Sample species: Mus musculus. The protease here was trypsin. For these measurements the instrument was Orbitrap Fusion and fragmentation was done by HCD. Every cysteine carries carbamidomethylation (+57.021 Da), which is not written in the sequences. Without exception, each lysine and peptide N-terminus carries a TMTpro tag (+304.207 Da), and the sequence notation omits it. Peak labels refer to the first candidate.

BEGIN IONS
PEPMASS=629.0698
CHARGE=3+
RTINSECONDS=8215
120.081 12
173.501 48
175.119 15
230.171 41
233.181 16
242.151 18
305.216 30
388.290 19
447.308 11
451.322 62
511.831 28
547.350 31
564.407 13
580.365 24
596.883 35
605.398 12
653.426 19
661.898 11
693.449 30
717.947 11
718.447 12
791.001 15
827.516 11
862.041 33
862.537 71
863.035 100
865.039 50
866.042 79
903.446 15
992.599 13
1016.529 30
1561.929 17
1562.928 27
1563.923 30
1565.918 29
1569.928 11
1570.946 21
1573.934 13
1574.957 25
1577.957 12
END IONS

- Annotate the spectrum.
  451.322	y1
580.365	y2
693.449	y3
992.599	y6
447.308	b3(2+)
511.831	b4(2+)
547.350	b5(2+)
596.883	b6(2+)
653.426	b7(2+)
717.947	b8(2+)
305.216	whole tag
718.447	b8(2+) isotope

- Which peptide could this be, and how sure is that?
  GKVEAVLEK
Probability correct: 99%